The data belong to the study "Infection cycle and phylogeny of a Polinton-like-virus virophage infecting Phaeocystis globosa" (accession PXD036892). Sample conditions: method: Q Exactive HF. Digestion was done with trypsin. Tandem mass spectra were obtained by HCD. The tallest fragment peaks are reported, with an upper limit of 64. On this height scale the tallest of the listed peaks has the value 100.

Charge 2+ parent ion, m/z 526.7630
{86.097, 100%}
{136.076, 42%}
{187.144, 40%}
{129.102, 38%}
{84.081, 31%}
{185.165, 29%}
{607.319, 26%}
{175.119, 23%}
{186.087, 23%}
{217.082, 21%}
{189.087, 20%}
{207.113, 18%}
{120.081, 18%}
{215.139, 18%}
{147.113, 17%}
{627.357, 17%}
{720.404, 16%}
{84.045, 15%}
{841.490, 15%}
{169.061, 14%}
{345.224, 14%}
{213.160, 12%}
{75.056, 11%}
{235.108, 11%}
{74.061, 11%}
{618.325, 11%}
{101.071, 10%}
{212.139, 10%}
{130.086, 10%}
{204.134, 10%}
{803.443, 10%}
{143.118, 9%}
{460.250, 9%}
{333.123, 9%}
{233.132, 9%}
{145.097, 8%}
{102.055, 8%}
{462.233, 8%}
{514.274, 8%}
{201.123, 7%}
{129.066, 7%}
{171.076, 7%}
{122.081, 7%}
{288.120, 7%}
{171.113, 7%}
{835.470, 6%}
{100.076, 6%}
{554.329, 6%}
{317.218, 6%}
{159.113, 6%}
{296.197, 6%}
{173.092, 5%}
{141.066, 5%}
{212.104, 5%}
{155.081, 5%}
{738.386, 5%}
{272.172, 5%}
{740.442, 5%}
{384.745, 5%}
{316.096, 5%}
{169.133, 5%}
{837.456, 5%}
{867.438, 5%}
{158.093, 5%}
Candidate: GQM(ox)IFDAVR, probability 99%
Modified residues: oxidation on M3
Error: -0.6 ppm
Share of listed intensity explained: 35%
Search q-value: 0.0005
Fragment assignments: immonium Q-NH3 (84.045), immonium L/I (86.097), immonium Q (101.071), immonium F (120.081), a2 (158.093), b2-NH3 (169.061), y1 (175.119), b2 (186.087), b3-NH3 (316.096), b3 (333.123), y3 (345.224), y4 (460.250), y5 (607.319), y6 (720.404), y7-CH4SO (803.443), y7 (867.438)